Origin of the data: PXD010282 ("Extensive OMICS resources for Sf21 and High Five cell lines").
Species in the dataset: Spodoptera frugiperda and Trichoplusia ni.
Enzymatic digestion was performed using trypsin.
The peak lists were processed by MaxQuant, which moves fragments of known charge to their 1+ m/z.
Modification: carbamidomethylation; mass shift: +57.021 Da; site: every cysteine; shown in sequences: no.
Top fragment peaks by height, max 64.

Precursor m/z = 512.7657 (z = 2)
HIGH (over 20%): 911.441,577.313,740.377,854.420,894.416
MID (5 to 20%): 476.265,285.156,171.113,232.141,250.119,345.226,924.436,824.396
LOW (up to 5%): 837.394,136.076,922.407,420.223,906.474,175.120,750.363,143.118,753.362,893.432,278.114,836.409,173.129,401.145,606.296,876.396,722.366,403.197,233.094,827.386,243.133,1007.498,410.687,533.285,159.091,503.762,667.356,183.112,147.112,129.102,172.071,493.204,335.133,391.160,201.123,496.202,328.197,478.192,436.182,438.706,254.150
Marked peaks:
m/z 175.120: y_1 +R
m/z 232.141: y_2 +G
m/z 345.226: y_3 +I
m/z 476.265: y_4 +M
m/z 577.313: y_5 +T
m/z 740.377: y_6 +Y
m/z 854.420: y_7 +N
m/z 911.441: y_8 +G
m/z 171.113: b_2 +IG
m/z 285.156: b_3 +N
m/z 328.197: y_3-17
m/z 722.366: y_6-18
m/z 836.409: y_7-18
m/z 837.394: y_7-17
m/z 893.432: y_8-18
m/z 894.416: y_8-17
m/z 143.118: a_2
m/z 503.762: precursor-18^2
m/z 172.071: internal GN
m/z 233.094: internal TM
m/z 250.119: internal NY-28
m/z 278.114: internal NY
m/z 335.133: internal GNY
m/z 436.182: internal GNYT
m/z 136.076: Y immonium
Best candidate: IGNYTMIGR [high, 99%]
Calculated mass: 1023.5172 Da | Precursor mass error: -0.3 ppm | Bond coverage: 8 of 8 | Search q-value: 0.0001 | Measured neutral mass: 1023.517 Da | Residues the ladder does not order: none